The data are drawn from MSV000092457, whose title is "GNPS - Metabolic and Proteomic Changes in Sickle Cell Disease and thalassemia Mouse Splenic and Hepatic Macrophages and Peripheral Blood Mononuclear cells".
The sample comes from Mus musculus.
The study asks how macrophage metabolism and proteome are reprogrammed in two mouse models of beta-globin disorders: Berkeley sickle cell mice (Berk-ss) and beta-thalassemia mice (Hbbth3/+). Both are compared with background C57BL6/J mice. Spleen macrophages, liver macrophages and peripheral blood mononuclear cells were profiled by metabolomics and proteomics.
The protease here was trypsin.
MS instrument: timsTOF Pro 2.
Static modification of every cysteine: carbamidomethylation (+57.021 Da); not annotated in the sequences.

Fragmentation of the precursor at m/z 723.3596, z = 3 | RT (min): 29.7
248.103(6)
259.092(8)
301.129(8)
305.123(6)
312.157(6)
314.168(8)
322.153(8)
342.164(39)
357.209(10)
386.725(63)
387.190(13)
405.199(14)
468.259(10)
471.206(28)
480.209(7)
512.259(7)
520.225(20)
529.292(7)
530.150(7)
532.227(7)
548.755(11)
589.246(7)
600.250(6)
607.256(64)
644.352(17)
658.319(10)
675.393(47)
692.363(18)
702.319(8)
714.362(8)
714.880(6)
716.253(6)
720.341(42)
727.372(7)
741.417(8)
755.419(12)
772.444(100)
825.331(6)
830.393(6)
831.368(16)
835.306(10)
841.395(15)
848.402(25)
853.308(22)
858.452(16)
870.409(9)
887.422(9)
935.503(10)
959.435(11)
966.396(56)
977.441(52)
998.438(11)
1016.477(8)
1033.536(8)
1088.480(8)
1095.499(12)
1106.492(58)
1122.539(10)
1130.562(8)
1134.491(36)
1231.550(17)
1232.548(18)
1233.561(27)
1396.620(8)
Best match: CQ(-17.03)EEVSHIPAVYPGAFRPK - 70% / another sequence or form - 30%
Precursor neutral mass: 2167.057 Da
Ion assignments: [(386.73, "y7^2"), (468.26, "y8^2"), (530.15, "b4"), (532.23, "b9^2"), (675.39, "y6"), (716.25, "b6"), (755.42, "y7-NH3"), (772.44, "y7"), (835.31, "b7-H2O"), (853.31, "b7"), (935.50, "y8"), (966.40, "b8"), (1106.49, "a10"), (1134.49, "b10"), (1233.56, "b11"), (1396.62, "b12")]